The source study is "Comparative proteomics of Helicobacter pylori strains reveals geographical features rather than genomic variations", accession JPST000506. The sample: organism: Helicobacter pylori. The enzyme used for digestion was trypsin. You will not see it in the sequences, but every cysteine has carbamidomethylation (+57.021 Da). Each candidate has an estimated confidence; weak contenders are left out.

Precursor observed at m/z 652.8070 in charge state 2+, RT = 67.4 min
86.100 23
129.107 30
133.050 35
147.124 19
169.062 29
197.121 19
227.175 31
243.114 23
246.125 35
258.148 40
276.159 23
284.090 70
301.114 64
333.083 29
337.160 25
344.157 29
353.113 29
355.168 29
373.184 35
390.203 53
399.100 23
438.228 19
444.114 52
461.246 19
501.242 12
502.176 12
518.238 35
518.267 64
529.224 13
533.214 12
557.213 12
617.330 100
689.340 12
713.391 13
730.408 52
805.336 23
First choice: EGDCLIVGANEK 90%
Formula: C53H89N15O21S | Mass error: -6.4 ppm | Matched intensity: 51% | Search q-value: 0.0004 | From protein: Proline--tRNA ligase (proS, Q9ZMJ6) | Organism: Helicobacter pylori | Measured neutral mass: 1303.599 Da | Order not fixed by the main ion series: E1-L5, E11-K12
Assigned peaks: 86.10: immonium L/I; 169.06: b(2)-H2O; 243.11: internal-GAN; 258.15: y(2)-H2O; 276.16: y(2); 284.09: b(3)-H2O; 390.20: y(3); 444.11: b(4)-H2O; 461.25: y(4); 501.24: y(5)-NH3; 518.27: y(5); 557.21: b(5)-H2O; 617.33: y(6); 713.39: y(7)-NH3; 730.41: y(7)